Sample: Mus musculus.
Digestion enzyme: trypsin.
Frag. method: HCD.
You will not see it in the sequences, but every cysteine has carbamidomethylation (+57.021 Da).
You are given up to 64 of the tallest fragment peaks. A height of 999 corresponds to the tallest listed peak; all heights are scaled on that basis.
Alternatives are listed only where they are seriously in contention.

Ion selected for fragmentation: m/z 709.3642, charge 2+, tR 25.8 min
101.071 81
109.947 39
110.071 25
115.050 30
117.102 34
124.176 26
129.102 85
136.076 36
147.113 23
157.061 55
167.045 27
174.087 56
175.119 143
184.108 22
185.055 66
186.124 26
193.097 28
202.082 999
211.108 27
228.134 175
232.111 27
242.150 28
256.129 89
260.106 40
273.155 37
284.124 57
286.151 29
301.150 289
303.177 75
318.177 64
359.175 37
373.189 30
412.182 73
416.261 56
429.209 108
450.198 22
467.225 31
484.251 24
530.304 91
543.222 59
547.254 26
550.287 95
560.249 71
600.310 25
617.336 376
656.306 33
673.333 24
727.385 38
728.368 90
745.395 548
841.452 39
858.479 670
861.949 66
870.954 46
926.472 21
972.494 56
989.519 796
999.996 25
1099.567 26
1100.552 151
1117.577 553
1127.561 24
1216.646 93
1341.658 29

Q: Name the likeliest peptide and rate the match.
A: SNVQMLQSNLQR
How sure: very high

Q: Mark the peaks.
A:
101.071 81 Q immonium
109.947 39 n/a
110.071 25 n/a
115.050 30 n/a
117.102 34 n/a
124.176 26 n/a
129.102 85 n/a
136.076 36 n/a
147.113 23 n/a
157.061 55 n/a
167.045 27 n/a
174.087 56 a(2)
175.119 143 y(1)
184.108 22 n/a
185.055 66 b(2)-NH3
186.124 26 n/a
193.097 28 n/a
202.082 999 b(2)
211.108 27 n/a
228.134 175 int(VQ)
232.111 27 int(QM-CO)
242.150 28 int(LQ)
256.129 89 n/a
260.106 40 int(QM)
273.155 37 a(3)
284.124 57 b(3)-NH3
286.151 29 y(2)-NH3
301.150 289 b(3)
303.177 75 y(2)
318.177 64 n/a
359.175 37 int(VQM)
373.189 30 int(QML)
412.182 73 b(4)-NH3
416.261 56 y(3)
429.209 108 b(4)
450.198 22 n/a
467.225 31 n/a
484.251 24 n/a
530.304 91 y(4)
543.222 59 b(5)-NH3
547.254 26 n/a
550.287 95 y(9)-H2O++
560.249 71 b(5)
600.310 25 y(5)-NH3
617.336 376 y(5)
656.306 33 b(6)-NH3
673.333 24 b(6)
727.385 38 y(6)-H2O
728.368 90 y(6)-NH3
745.395 548 y(6)
841.452 39 y(7)-NH3
858.479 670 y(7)
861.949 66 n/a
870.954 46 n/a
926.472 21 n/a
972.494 56 y(8)-NH3
989.519 796 y(8)
999.996 25 n/a
1099.567 26 y(9)-H2O
1100.552 151 y(9)-NH3
1117.577 553 y(9)
1127.561 24 n/a
1216.646 93 y(10)
1341.658 29 n/a